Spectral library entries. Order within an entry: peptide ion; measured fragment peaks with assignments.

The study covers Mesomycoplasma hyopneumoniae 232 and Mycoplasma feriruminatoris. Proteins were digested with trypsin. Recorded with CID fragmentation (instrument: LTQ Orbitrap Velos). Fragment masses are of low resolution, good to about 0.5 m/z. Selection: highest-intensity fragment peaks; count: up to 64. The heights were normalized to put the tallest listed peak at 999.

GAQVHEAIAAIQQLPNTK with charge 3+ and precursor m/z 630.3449
[257.14,31] <b3>
[403.73,32]
[405.82,47]
[414.61,29]
[418.25,31]
[439.32,47] <b9(2+)>
[441.28,70] <y4-H2O>
[459.29,623] <y4>
[460.35,76] <y4 13C>
[474.76,177] <b10(2+)>
[475.37,50]
[503.28,41]
[517.58,42]
[529.22,29]
[531.47,156] <b11(2+)>
[538.91,40]
[542.52,55] <y10(2+)>
[554.42,41]
[559.43,33]
[572.33,225] <y5>
[573.39,64] <y5 13C>
[577.51,31]
[585.19,31]
[586.69,59]
[588.57,32]
[589.40,53]
[591.58,29]
[594.47,47]
[595.50,99] <b12(2+)>
[597.02,37]
[599.48,33]
[602.70,55]
[603.62,34]
[650.71,30]
[659.54,442] <b13(2+)>
[660.54,28]
[680.39,57]
[682.59,30]
[683.48,35]
[693.50,63] <b7>
[700.43,196] <y6>
[701.41,47] <y6 13C>
[702.16,73]
[707.37,69]
[708.21,30]
[716.06,999] <b14(2+)>
[717.05,36]
[748.51,31]
[764.61,64]
[806.45,63] <b8>
[810.78,41]
[811.58,53]
[813.52,64]
[821.81,29]
[828.50,203] <y7>
[829.65,71] <y7 13C>
[835.48,31]
[872.18,114] <b17(2+) or y16-H2O(2+)>
[877.51,81] <b9>
[941.72,32] <y8>
[948.51,296] <b10>
[949.63,60] <b10 13C>
[1061.63,80] <b11>
[1062.63,40] <b11 13C>
Probability: 0.99

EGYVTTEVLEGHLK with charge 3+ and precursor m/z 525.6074
[227.35,11]
[231.09,12]
[235.08,16]
[304.19,25]
[332.18,25] <b3-H2O>
[346.08,18]
[397.49,11]
[398.37,19]
[403.21,131]
[404.33,18]
[409.24,10]
[412.53,11]
[423.54,10]
[424.37,12]
[431.13,91] <b4-H2O or b8-H2O(2+)>
[453.69,17]
[454.42,22] <y4>
[457.68,21]
[462.83,33] <y8(2+)>
[463.71,96] <y12(3+)>
[464.78,11]
[467.12,13]
[468.51,14]
[474.48,11]
[475.61,10]
[480.22,11]
[481.37,22]
[482.83,10]
[486.31,18]
[488.76,18]
[493.06,13]
[497.21,11]
[499.14,10]
[532.37,30] <b5-H2O>
[537.55,11]
[546.01,71]
[554.04,28]
[554.99,38] <y10-H2O(2+)>
[563.97,999] <y10(2+)>
[565.04,24]
[583.37,35] <y5>
[588.83,13]
[595.58,11]
[604.61,15]
[613.52,230] <y11(2+)>
[614.44,12]
[638.72,17]
[646.41,14]
[647.41,19]
[648.36,25]
[651.52,10]
[659.67,21]
[660.53,61]
[666.59,15]
[672.53,11]
[695.00,89] <y12(2+)>
[696.46,49] <y6>
[697.51,13] <y6 13C>
[698.40,11]
[699.41,11]
[700.38,10]
[714.28,11]
[795.55,38] <y7>
[924.58,10]
Probability: 0.99

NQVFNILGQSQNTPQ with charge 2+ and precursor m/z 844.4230
[244.02,106] <y2>
[489.18,209] <b4>
[587.22,128] <y5>
[598.18,137]
[603.26,117] <b5>
[616.31,119]
[634.52,245]
[652.35,245]
[656.28,165] <y6-H2O>
[670.13,161]
[674.35,432] <y6>
[681.38,108]
[682.50,125]
[699.48,220]
[716.46,568] <b6>
[722.99,98]
[731.12,107]
[731.85,265]
[737.52,122]
[749.62,214]
[750.66,95]
[756.80,127]
[765.35,202]
[778.49,134]
[783.81,120]
[784.64,154]
[795.46,314]
[802.59,183]
[803.51,130]
[804.62,116]
[805.94,114]
[808.76,105]
[809.63,114]
[810.47,148]
[811.26,172]
[812.49,928]
[814.55,142]
[815.44,163]
[859.34,539] <y8>
[886.77,123]
[908.64,125]
[954.53,260]
[972.44,928] <y9>
[992.18,138]
[997.59,218]
[1007.34,146]
[1008.27,119]
[1013.43,107]
[1014.58,719] <b9>
[1016.20,999]
[1017.09,349]
[1021.51,110]
[1073.01,118]
[1085.50,208] <y10>
[1101.53,115] <b10>
[1114.43,120]
[1191.65,141]
[1199.67,181] <y11>
[1229.67,99] <b11>
[1343.73,145] <b12>
[1346.62,166] <y12>
[1426.76,149] <b13-H2O>
[1427.69,164] <b13-NH3 or y13-H2O>
[1444.69,794] <b13>
Probability: 0.98